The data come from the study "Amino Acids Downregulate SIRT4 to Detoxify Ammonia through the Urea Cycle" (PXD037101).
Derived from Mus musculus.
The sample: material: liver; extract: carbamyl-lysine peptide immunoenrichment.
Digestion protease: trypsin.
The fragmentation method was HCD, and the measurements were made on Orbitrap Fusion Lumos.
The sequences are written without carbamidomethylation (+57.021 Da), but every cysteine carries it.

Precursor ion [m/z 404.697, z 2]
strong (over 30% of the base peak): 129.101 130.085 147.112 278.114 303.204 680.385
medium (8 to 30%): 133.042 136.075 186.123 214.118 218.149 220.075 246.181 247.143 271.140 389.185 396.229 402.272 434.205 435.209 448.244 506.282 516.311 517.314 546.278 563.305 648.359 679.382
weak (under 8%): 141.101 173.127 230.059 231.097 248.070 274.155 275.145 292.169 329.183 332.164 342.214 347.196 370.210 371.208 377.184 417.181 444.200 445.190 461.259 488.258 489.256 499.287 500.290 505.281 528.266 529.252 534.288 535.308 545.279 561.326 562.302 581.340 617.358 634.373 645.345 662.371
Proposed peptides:
  CSITEAK (very strong, 99%)
Modified residues: only the fixed ones
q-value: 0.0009
Organism: Mus musculus
Observed mass: 807.379 Da
Order taken from the database: none
Annotated peaks:
129.101 y1-18
130.085 y1-17
133.042 a1
147.112 y1
218.149 y2
220.075 a2
230.059 b2-18
248.070 b2
329.183 y3-18
347.196 y3
448.244 y4
561.326 y5
648.359 y6
Probably mixed in: KYNVGVK, charge 2, m/z 404.24; its peaks: y2 246.181, b2 292.169, y3 303.204, y4 402.272, b4 505.281, b5 562.302, y6 679.382